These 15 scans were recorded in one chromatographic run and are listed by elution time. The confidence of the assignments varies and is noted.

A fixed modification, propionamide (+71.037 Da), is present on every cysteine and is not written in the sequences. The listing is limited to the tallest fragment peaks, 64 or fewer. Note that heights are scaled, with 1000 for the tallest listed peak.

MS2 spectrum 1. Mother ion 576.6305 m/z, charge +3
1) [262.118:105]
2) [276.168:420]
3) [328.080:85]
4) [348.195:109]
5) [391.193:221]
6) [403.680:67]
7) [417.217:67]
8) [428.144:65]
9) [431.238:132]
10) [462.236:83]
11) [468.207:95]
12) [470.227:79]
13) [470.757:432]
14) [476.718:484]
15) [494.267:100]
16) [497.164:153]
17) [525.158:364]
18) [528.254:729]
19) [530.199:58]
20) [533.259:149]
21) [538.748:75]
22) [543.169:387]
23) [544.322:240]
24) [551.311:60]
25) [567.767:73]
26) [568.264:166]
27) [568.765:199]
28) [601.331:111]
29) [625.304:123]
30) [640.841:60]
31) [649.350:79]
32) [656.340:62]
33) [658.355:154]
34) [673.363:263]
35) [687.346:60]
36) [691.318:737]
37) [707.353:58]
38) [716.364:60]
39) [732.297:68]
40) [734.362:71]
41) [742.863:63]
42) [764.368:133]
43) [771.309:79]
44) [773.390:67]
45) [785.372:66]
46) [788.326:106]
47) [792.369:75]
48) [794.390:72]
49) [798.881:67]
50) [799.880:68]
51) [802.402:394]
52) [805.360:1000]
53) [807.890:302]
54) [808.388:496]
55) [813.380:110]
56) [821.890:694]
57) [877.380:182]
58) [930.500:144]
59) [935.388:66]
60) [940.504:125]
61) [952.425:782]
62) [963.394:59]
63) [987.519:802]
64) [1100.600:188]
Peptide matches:
- LSD(-18.01)DNTIGKEEIQQR, 0.40
- LSDD(-18.01)NTIGKEEIQQR, 0.40
- LS(-18.01)DDNTIGKEEIQQR, 0.10
Localization is not certain.
Organism: Homo sapiens
Assigned peaks (best match): [(987.519, "y8"), (528.254, "b10++"), (808.388, "y14++ iso1"), (802.402, "y6"), (807.890, "y14++"), (673.363, "y5"), (544.322, "y4"), (1100.600, "y9"), (658.355, "y11++"), (930.500, "y7"), (764.368, "y13++"), (431.238, "y3"), (601.331, "y10++"), (494.267, "y8++"), (649.350, "y11-H2O++"), (798.881, "y14-H2O++"), (785.372, "y6-NH3"), (428.144, "int(D(-18.01)DNT)"), (656.340, "y5-NH3"), (707.353, "y12-NH3++")]

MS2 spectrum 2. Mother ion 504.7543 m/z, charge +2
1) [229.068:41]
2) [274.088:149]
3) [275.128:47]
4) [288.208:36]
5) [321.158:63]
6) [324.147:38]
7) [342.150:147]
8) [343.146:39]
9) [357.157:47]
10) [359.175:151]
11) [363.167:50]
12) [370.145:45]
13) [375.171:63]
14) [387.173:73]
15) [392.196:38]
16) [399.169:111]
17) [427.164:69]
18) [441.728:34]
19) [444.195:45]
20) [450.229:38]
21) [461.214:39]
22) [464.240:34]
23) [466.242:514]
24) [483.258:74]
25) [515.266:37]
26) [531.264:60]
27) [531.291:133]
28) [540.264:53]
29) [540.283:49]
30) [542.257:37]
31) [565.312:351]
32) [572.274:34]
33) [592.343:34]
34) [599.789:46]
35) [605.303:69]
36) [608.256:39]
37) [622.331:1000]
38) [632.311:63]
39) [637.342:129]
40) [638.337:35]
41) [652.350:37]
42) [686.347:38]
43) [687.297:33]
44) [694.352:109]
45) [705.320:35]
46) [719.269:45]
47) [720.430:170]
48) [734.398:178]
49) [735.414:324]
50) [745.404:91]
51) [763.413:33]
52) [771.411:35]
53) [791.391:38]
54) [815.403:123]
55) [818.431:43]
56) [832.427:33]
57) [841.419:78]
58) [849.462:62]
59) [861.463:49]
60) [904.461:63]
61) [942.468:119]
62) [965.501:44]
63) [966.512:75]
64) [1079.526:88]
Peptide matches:
- (+27.99)-MNLGVGAYR, 0.85
Chemical formula: C43H69N13O13S | Organism: Homo sapiens
Assigned peaks: [(622.331, "y6"), (466.242, "y4"), (565.312, "y5"), (735.414, "y7"), (359.175, "a3"), (274.088, "b2"), (387.173, "b3"), (427.164, "b4-NH3"), (605.303, "y6-NH3"), (321.158, "y2-NH3"), (849.462, "y8"), (444.195, "b4"), (370.145, "b3-NH3"), (392.196, "y3-NH3"), (832.427, "y8-NH3")]

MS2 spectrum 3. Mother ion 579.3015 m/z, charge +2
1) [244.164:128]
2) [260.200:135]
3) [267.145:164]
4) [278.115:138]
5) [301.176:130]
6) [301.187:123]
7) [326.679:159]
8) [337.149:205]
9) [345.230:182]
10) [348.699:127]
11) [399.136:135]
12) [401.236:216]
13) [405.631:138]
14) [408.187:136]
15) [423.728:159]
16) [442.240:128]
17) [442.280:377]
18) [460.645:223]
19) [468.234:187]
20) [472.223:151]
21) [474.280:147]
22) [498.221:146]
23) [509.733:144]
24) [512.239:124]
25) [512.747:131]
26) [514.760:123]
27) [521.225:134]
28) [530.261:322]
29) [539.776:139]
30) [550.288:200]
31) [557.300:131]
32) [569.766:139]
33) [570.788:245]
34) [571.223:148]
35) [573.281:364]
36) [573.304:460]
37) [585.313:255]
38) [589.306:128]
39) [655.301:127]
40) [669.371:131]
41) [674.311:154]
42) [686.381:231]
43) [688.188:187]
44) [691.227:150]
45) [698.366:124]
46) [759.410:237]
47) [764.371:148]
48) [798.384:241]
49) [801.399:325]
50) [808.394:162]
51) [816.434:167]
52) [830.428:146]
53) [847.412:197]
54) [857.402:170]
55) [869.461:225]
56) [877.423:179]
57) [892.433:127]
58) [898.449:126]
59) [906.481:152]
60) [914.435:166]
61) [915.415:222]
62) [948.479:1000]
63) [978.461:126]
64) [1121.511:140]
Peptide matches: no confident match

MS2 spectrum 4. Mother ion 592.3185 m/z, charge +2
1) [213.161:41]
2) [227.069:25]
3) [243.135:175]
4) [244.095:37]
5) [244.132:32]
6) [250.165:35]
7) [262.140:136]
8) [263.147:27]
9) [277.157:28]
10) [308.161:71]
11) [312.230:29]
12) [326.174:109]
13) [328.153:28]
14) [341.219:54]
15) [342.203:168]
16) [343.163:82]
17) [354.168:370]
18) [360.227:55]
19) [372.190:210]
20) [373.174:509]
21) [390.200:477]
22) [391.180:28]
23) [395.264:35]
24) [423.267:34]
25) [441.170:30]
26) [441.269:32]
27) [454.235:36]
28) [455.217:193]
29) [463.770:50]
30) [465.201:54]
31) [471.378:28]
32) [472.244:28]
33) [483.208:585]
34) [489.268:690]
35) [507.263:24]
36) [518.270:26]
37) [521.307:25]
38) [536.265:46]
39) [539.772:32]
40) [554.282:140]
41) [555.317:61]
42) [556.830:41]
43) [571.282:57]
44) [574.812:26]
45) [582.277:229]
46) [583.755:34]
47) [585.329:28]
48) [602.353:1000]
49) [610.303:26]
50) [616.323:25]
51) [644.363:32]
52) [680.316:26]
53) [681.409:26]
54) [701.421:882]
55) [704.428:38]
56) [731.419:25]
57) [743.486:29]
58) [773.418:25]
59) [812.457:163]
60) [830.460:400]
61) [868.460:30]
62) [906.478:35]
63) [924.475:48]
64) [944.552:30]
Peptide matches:
- (-18.01)-EELEVLVQDK, 0.75
Assigned peaks: [(602.353, "y5"), (701.421, "y6"), (489.268, "y4"), (483.208, "b4"), (373.174, "y3-NH3"), (390.200, "y3"), (830.460, "y7"), (354.168, "b3"), (582.277, "b5"), (372.190, "y3-H2O"), (455.217, "a4"), (243.135, "int(EL)"), (342.203, "int(LEV)"), (812.457, "y7-H2O"), (554.282, "a5"), (262.140, "y2"), (326.174, "a3"), (343.163, "int(VQD)"), (341.219, "int(LVQ)"), (465.201, "b4-H2O"), (463.770, "y8-NH3++"), (213.161, "int(VL)"), (244.095, "int(QD)"), (244.132, "y2-H2O"), (441.269, "int(EVLV)"), (312.230, "int(VLV)"), (472.244, "y4-NH3"), (585.329, "y5-NH3")]

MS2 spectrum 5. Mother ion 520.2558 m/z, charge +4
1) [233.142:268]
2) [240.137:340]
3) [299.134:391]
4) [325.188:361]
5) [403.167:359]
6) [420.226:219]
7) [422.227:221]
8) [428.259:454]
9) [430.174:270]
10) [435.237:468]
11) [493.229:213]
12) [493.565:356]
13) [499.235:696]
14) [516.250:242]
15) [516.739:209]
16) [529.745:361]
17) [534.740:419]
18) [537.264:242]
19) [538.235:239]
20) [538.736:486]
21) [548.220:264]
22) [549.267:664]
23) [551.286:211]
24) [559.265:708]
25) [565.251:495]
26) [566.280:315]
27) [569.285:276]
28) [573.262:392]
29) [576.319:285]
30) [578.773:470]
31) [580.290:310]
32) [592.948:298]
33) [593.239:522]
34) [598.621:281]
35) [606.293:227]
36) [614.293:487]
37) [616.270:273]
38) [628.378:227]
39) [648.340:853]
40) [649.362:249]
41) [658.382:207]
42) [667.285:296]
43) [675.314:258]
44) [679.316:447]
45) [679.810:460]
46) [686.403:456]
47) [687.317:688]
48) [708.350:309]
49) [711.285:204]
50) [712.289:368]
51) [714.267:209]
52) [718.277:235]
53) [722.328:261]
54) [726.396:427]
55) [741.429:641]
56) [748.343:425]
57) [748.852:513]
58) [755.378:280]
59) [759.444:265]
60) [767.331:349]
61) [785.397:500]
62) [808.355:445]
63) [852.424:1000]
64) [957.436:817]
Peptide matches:
- NGLSPLHMAAQGDHVECVK via the M+1 peak, 0.60
- N(+0.98)GLSPLHMAAQGDHVECVK, 0.40
The 1 Da shift has two readings: isotope or deamidation.
Organism: Homo sapiens
Assigned peaks (best match): [(648.340, "y5"), (957.436, "y8"), (499.235, "y13+++"), (549.267, "y4"), (785.397, "y6"), (614.293, "y11++"), (578.773, "y10++"), (435.237, "int(SPLH)"), (679.810, "y12++"), (748.343, "y13++"), (534.740, "y9-NH3++"), (403.167, "int(VEC)"), (580.290, "b12-H2O++"), (569.285, "y15+++"), (420.226, "y3")]

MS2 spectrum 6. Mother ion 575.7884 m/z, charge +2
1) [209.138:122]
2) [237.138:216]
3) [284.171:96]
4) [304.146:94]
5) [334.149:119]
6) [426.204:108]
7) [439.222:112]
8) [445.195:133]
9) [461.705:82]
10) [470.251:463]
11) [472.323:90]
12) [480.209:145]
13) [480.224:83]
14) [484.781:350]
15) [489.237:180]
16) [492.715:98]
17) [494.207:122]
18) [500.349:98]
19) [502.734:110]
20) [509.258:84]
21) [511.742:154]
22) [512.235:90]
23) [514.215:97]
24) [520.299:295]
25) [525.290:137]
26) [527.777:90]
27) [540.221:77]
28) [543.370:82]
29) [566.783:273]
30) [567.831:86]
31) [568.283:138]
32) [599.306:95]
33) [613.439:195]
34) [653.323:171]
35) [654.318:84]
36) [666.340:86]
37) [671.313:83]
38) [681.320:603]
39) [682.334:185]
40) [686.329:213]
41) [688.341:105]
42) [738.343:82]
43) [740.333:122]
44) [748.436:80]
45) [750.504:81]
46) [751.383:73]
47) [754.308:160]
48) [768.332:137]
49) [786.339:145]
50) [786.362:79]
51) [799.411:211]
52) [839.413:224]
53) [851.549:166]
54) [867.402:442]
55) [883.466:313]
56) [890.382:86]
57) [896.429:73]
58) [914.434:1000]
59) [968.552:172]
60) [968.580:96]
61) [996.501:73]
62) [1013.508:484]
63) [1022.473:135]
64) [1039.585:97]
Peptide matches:
- HVDISEWHK, 0.99
Chemical formula: C52H75N15O15 | Organism: Homo sapiens | Peptide ends: one end was not made by the enzyme
Assigned peaks: [(914.434, "y7"), (681.320, "b6"), (1013.508, "y8"), (470.251, "y3"), (867.402, "b7"), (566.783, "precursor-H2O++"), (237.138, "b2"), (686.329, "y5"), (799.411, "y6"), (653.323, "a6"), (445.195, "int(DISE)"), (209.138, "a2"), (334.149, "b3-H2O"), (502.734, "b8++"), (284.171, "y2"), (540.221, "int(SEWH)"), (896.429, "y7-H2O")]

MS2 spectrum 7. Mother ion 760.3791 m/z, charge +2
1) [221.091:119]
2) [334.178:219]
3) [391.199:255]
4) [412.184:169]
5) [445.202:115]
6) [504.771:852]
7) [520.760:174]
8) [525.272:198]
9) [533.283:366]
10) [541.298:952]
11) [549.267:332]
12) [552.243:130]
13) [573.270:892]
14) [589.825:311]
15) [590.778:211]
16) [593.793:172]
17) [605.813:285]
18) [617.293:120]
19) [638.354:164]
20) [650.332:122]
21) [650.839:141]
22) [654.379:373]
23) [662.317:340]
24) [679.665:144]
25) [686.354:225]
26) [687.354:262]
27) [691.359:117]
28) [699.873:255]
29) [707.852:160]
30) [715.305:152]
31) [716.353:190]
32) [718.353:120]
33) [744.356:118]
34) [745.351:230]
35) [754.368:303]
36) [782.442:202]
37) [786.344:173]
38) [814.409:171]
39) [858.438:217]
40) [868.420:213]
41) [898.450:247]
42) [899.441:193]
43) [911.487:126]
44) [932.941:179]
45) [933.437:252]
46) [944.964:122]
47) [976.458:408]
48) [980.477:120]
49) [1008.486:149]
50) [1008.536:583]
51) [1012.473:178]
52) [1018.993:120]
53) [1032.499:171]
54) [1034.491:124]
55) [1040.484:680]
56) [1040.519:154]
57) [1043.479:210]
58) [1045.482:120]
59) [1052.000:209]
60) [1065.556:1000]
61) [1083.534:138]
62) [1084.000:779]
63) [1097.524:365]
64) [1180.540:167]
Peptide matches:
- GYLGPEQLP(+15.99)DCLK, 0.25
Assigned peaks: [(662.317, "y5"), (549.267, "y4"), (391.199, "b4"), (745.351, "b7"), (334.178, "b3"), (858.438, "b8"), (593.793, "y10++"), (1032.499, "y8"), (650.839, "y11++ iso1"), (650.332, "y11++"), (617.293, "b6"), (221.091, "b2")]

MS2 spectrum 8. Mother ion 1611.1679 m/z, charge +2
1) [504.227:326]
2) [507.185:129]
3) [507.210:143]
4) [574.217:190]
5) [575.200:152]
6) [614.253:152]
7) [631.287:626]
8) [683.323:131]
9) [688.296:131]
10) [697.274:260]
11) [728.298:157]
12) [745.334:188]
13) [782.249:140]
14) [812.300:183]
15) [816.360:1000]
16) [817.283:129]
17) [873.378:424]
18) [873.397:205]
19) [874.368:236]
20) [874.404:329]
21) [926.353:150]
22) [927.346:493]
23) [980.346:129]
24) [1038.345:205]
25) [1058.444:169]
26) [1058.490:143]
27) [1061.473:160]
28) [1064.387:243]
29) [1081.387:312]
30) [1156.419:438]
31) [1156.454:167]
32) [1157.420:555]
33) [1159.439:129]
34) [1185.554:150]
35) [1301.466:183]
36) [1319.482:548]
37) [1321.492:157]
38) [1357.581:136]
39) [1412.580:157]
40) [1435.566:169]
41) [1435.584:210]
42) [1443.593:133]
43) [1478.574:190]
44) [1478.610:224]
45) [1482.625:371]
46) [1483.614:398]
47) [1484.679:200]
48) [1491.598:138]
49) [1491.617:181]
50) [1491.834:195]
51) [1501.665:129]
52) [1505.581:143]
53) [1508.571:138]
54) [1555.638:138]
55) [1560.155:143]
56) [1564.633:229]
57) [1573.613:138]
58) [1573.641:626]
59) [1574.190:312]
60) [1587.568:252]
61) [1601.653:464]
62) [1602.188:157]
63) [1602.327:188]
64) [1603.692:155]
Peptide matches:
- FPSGNQGGAGPSQGSGGGTGGSVYTEDNDDDLYG via the M+1 peak, 0.85
Chemical formula: C132H190N38O57 | Organism: Homo sapiens
Assigned peaks: [(816.360, "b9"), (631.287, "b6"), (1157.420, "y10 iso1"), (1319.482, "y11"), (1601.653, "precursor-H2O++"), (1156.419, "y10"), (873.378, "b10"), (1483.614, "b18-NH3"), (1482.625, "b18-H2O"), (697.274, "y6"), (1038.345, "y9-NH3"), (745.334, "b8"), (1301.466, "y11-H2O"), (728.298, "b8-NH3"), (614.253, "b6-NH3"), (926.353, "y8"), (1505.581, "y13"), (1443.593, "b17"), (688.296, "b7")]

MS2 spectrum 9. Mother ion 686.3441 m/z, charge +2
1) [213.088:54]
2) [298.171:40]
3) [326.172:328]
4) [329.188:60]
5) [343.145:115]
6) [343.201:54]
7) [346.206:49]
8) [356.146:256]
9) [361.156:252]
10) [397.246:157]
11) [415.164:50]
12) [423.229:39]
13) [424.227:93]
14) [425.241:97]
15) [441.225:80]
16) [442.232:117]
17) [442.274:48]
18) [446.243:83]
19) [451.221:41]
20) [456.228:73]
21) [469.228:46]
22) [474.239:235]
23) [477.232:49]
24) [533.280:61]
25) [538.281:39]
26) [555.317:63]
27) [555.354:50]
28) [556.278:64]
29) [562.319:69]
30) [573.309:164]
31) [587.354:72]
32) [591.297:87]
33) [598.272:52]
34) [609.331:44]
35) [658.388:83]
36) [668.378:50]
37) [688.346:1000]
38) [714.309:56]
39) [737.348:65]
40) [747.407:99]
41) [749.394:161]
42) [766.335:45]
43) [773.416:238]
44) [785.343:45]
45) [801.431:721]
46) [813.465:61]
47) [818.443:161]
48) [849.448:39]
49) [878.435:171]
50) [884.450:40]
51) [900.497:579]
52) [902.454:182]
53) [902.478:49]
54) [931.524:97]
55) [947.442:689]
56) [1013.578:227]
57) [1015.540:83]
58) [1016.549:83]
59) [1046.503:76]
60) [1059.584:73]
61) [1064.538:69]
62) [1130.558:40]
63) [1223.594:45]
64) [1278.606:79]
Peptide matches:
- PDLVPMGEWTAR, 0.60
Assigned peaks: [(947.442, "y8"), (326.172, "b3"), (397.246, "a4"), (425.241, "b4"), (1046.503, "y9"), (533.280, "y4"), (213.088, "b2")]

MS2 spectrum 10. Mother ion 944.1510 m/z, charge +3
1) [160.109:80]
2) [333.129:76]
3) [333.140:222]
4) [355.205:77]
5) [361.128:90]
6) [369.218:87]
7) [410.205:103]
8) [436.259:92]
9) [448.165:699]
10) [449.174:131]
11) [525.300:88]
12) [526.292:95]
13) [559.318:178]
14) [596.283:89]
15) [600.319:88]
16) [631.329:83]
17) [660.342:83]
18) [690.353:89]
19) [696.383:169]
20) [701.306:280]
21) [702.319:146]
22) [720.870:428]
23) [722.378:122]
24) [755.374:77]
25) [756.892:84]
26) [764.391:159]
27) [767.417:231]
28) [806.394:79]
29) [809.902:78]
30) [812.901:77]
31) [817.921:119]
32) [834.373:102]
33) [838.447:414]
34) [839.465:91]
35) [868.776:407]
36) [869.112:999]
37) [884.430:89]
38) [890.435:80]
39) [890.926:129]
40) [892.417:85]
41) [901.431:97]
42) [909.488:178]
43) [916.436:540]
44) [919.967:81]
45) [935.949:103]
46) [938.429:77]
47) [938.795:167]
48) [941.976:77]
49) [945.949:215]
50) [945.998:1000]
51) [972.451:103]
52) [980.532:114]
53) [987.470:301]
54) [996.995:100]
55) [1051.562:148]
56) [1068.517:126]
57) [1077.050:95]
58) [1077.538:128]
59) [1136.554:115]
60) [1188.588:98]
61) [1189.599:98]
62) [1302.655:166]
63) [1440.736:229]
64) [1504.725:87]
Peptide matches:
- PEPPKEEQQQALEQFAAAAAHSTPVR, 0.90
Chemical formula: C123H192N36O41 | Organism: Homo sapiens | Peptide ends: one end was not made by the enzyme
Assigned peaks: [(869.112, "y24+++ iso1"), (838.447, "y8"), (868.776, "y24+++"), (767.417, "y7"), (559.318, "y5"), (909.488, "y9"), (696.383, "y6"), (1302.655, "y24++"), (1051.562, "y11"), (1068.517, "y20-NH3++"), (1136.554, "b21++"), (980.532, "y10"), (996.995, "b18++"), (526.292, "y11++"), (1077.050, "y20++"), (596.283, "b10++"), (1504.725, "b13"), (660.342, "b6-H2O"), (890.435, "b15++")]

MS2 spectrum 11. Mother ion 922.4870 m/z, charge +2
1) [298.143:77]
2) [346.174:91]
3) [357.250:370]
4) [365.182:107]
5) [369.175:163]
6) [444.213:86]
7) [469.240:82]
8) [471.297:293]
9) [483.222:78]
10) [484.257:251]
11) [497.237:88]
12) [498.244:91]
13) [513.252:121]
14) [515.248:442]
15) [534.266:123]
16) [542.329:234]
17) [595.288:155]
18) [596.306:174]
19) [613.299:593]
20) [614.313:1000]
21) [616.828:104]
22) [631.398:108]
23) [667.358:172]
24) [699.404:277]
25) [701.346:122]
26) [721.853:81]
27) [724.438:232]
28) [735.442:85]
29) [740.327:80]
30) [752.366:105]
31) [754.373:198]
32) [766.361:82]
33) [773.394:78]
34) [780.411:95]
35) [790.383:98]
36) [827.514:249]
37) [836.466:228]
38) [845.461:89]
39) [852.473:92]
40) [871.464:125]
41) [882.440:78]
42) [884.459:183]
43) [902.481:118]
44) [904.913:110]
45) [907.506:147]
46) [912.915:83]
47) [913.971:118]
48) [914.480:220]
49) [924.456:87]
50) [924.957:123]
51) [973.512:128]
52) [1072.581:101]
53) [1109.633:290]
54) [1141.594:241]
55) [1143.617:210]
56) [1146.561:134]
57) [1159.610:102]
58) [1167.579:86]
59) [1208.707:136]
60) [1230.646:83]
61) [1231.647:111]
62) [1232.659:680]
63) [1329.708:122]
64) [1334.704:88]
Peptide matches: unassigned

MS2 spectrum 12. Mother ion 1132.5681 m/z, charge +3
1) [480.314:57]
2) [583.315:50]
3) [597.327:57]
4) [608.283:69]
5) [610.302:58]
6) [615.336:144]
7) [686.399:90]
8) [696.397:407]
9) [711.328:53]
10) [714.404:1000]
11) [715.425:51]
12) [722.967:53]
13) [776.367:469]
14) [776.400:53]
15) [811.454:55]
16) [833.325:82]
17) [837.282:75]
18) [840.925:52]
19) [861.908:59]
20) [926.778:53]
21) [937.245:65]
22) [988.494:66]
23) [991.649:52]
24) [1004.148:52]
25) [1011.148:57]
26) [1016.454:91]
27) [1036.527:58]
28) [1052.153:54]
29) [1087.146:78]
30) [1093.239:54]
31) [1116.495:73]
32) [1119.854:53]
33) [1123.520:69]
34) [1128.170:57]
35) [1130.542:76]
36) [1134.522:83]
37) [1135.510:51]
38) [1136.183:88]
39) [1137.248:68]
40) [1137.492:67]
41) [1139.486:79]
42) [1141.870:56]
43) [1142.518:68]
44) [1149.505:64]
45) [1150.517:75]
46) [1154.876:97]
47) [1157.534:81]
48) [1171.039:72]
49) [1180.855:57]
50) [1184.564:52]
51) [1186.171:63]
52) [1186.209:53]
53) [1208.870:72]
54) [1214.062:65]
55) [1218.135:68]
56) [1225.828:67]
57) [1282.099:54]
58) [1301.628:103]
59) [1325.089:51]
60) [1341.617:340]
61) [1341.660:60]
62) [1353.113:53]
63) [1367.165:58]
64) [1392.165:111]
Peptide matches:
- ATLTDLVPGTEYGVGISAVMN(+0.98)SQQSVPATM(+15.99)NAR, 0.25
- ATLTDLVPGTEYGVGISAVMNSQQSVPATM(+15.99)NAR via the M+1 peak, 0.10
- ATLTDLVPGTEYGVGISAVMNSQQ(+0.98)SVPATM(+15.99)NAR, 0.10
- ATLTDLVPGTEYGVGISAVMNSQ(+0.98)QSVPATM(+15.99)NAR, 0.10
Assigned peaks (best match): [(714.404, "b7"), (776.367, "y7"), (696.397, "b7-H2O"), (1341.617, "y26++"), (615.336, "b6"), (608.283, "y5"), (1214.062, "y23++"), (597.327, "b6-H2O"), (811.454, "b8")]

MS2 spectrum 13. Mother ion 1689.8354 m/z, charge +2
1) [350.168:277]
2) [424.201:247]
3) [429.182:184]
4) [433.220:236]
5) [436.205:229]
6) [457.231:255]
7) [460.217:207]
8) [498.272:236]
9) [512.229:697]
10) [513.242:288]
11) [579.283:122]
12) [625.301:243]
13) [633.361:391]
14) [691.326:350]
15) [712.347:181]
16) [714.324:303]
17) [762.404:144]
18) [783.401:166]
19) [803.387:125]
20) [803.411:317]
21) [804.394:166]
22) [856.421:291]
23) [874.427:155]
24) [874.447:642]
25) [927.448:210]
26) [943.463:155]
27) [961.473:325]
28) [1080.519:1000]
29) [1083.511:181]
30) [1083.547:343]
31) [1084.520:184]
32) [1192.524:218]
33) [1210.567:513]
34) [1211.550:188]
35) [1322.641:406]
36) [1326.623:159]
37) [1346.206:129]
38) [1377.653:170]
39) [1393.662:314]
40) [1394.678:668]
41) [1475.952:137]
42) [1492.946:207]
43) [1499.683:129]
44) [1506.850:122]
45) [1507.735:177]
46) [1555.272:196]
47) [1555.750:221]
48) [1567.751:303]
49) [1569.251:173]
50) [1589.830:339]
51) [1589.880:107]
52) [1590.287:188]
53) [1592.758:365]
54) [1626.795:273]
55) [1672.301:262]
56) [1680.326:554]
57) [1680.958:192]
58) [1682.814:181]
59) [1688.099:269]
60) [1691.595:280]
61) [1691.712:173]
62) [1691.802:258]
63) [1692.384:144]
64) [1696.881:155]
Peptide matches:
- QAAYQAGLASPENSEQLIIALEPEAASIYCR via the M+1 peak, 0.25
- QAAYQAGLASPEN(+0.98)SEQLIIALEPEAASIYCR, 0.20
- QAAYQAGLASPENSEQ(+0.98)LIIALEPEAASIYCR, 0.15
Assigned peaks (best match): [(1080.519, "y9"), (512.229, "y3"), (874.447, "b9"), (1680.326, "precursor-H2O++"), (1322.641, "y11"), (961.473, "b10"), (803.411, "b8"), (1393.662, "y12"), (856.421, "b9-H2O"), (625.301, "y4"), (1192.524, "y10-NH3"), (712.347, "y5"), (943.463, "b10-H2O"), (1499.683, "b15-H2O")]

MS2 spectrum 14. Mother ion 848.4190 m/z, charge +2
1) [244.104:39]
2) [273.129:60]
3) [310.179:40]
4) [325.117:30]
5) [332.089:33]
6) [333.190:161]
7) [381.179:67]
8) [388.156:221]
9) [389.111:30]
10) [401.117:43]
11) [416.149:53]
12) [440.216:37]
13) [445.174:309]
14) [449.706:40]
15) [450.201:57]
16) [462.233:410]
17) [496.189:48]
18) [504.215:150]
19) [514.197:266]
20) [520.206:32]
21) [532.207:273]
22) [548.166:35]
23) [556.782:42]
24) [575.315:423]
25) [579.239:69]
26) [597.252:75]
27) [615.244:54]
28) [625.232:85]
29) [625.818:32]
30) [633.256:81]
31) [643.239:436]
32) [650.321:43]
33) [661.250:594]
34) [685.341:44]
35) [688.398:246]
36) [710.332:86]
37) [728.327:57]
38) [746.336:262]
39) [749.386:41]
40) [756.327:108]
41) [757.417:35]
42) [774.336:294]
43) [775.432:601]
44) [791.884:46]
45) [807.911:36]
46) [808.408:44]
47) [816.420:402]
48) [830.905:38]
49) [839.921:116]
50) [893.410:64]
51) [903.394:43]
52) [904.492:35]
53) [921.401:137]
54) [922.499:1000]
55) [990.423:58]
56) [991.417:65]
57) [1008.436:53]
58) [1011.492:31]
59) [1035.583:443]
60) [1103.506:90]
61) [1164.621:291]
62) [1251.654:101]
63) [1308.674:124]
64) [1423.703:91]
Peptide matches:
- (+27.99)-LMDGSEIFSLLESAR, 0.85
Chemical formula: C73H118N18O26S | Organism: Homo sapiens
Assigned peaks: [(922.499, "y8"), (775.432, "y7"), (661.250, "b6"), (1035.583, "y9"), (643.239, "b6-H2O"), (575.315, "y5"), (462.233, "y4"), (445.174, "b4"), (774.336, "b7"), (1164.621, "y10"), (532.207, "b5"), (514.197, "b5-H2O"), (746.336, "a7"), (688.398, "y6"), (388.156, "b3"), (333.190, "y3"), (504.215, "a5"), (921.401, "b8"), (1308.674, "y12"), (756.327, "b7-H2O"), (1251.654, "y11"), (1423.703, "y13"), (1103.506, "b10-H2O"), (633.256, "a6"), (991.417, "b9-H2O iso1"), (893.410, "a8"), (273.129, "b2"), (990.423, "b9-H2O"), (1008.436, "b9"), (903.394, "b8-H2O"), (757.417, "y7-H2O"), (904.492, "y8-H2O")]

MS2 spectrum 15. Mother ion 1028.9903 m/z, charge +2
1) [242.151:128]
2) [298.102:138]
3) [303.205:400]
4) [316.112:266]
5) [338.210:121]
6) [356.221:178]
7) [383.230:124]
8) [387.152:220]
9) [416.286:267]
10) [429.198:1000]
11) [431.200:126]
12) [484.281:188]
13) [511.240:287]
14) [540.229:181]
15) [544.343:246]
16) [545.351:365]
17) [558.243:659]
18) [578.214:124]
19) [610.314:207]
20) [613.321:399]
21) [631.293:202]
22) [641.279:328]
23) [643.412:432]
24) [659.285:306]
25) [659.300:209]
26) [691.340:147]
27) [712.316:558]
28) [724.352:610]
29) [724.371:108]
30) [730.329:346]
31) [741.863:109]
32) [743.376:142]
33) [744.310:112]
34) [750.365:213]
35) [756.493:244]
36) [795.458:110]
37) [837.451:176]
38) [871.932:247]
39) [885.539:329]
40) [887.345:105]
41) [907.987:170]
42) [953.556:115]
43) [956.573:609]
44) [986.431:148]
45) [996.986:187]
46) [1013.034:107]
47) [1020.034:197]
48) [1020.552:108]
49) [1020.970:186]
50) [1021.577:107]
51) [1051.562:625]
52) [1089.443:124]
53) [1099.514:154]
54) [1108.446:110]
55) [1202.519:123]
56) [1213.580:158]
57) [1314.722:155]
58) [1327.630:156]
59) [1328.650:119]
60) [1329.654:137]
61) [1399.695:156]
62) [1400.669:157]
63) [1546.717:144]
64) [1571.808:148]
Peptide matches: unassigned

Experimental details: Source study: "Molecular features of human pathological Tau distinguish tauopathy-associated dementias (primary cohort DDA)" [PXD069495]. Organism: Homo sapiens. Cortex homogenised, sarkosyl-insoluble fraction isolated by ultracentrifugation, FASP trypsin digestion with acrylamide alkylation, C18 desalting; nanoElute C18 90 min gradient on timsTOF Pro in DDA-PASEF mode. Experimental condition: material: cerebral cortex; clinical group: chronic traumatic encephalopathy; extract: sarkosyl-insoluble fraction. Enzyme: trypsin. Tandem mass spectra were obtained on timsTOF Pro.